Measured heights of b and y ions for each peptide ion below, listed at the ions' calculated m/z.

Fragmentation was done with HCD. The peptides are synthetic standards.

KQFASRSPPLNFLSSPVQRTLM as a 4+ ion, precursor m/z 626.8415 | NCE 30
150.06	17	y1
257.16	1	b2
263.14	4	y2
404.23	2	b3
422.74	36	y7++
451.75	4	b8++
458.58	5	b12+++
466.26	8	y8++
496.28	2	b13+++
500.27	4	b9++
520.29	4	y4
525.29	5	b14+++
556.81	20	b10++
613.84	100	b11++
648.35	24	y5
687.37	81	b12++
714.39	3	b19+++
743.91	19	b13++
747.42	12	y6
748.07	7	b20+++
787.43	12	b14++
830.94	8	b15++
844.47	50	y7
931.50	12	y8
1018.53	32	y9
1131.62	2	y10
1226.66	2	b11

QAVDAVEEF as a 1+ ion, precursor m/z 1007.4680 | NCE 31
166.09	19	y1
200.10	42	b2
299.17	55	b3
414.20	40	b4
485.24	100	b5
584.30	28	b6

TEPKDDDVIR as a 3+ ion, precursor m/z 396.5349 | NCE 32
175.12	26	y1
231.10	22	b2
288.20	22	y2
387.27	31	y3
430.73	29	y7++
479.25	37	y8++
502.30	27	y4
617.33	28	y5
732.35	100	y6
860.45	41	y7

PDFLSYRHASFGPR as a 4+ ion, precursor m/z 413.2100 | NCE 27
175.12	34	y1
213.09	26	b2
272.17	30	y2
329.19	100	y3
339.50	20	b8+++
360.16	12	b3
386.20	27	y7++
392.19	35	b10+++
430.89	11	y11+++
460.22	12	b12+++
464.25	10	y8++
476.26	86	y4
479.92	12	y12+++
508.75	59	b8++
518.26	22	y13+++
544.27	18	b9++
545.78	24	y9++
563.29	57	y5
587.79	27	b10++
589.30	91	y10++
634.33	14	y6
645.84	90	y11++
719.37	8	y12++
879.44	10	b7

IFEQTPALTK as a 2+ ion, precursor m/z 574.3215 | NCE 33
147.11	18	y1
248.16	24	y2
261.16	43	b2
265.17	4	y5++
361.24	17	y3
390.20	7	b3
432.28	7	y4
517.78	2	y9++
518.26	2	b4
529.33	100	y5
619.31	2	b5
630.38	49	y6
758.44	34	y7
787.40	2	b7
887.48	86	y8
1034.55	20	y9

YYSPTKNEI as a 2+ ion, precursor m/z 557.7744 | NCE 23
132.10	8	y1
327.13	48	b2
351.20	3	y6++
394.71	12	y7++
414.17	23	b3
476.24	1	y8++
492.23	16	b8++
503.28	3	y4
604.33	3	y5
701.38	47	y6
788.41	100	y7
854.40	2	b7
951.48	6	y8
983.45	19	b8

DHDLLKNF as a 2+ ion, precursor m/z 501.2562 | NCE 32
166.09	18	y1
253.09	100	b2
261.16	2	y4++
280.13	21	y2
361.70	5	b6++
368.12	68	b3
408.22	18	y3
418.72	23	b7++
443.74	12	y7++
481.20	79	b4
521.31	5	y4
594.29	51	b5
634.39	3	y5
722.38	9	b6
749.42	12	y6
836.43	3	b7

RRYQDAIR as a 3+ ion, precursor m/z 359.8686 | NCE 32
157.11	9	b2++
175.12	48	y1
288.20	23	y2
302.67	7	b4++
359.24	59	y3
360.18	100	b5++
395.70	31	b6++
452.24	11	b7++
461.25	13	y7++
474.27	31	y4
476.27	11	b3
602.33	6	y5
765.39	8	y6

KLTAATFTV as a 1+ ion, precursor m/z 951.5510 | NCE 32
219.13	16	y2
242.19	27	b2
343.23	33	b3
414.27	40	b4
485.31	100	b5
586.36	88	b6
733.42	92	b7
834.47	62	b8